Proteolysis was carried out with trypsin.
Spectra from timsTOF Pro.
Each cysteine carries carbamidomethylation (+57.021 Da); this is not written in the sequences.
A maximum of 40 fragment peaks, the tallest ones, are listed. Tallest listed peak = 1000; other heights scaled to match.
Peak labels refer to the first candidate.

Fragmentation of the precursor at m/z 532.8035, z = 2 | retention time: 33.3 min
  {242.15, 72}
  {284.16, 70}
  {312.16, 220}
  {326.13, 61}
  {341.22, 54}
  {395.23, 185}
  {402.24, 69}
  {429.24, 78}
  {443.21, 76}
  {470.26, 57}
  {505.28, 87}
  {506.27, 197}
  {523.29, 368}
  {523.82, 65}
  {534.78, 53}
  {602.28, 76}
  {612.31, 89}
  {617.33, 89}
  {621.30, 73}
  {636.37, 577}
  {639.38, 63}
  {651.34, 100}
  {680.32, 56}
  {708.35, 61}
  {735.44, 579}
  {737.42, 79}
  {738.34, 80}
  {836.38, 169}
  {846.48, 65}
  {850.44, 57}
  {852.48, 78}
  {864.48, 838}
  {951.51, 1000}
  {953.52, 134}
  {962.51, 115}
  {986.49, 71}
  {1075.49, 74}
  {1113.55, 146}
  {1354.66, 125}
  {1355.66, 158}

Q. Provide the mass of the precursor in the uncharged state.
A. It comes to 1063.592 Da, via (m/z − 1.00728) × 2.

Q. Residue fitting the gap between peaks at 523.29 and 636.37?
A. Between the peaks lies a gap of 113.08, matching leucine or isoleucine (L/I), for which the residue mass is 113.08.

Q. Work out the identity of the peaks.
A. 395.23 [y3], 523.29 [y4], 636.37 [y5], 735.44 [y6], 864.48 [y7], 951.51 [y8], 429.24 [b4], 505.28 [y4-H2O], 506.27 [y4-NH3], 846.48 [y7-H2O], 312.16 [b3-H2O], 470.26 [int EVIQ]

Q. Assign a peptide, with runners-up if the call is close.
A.
1. LSEVIQFTK: 99%

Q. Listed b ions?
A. b4.

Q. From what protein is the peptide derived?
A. Glycosidase (BKM63_11275, A0A1J7BU22), residues 309 to 317.

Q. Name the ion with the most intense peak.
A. The ion at m/z 951.51 is y8, corresponding to the last 8 residues (SEVIQFTK), charge 1+.

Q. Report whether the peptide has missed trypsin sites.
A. It has none.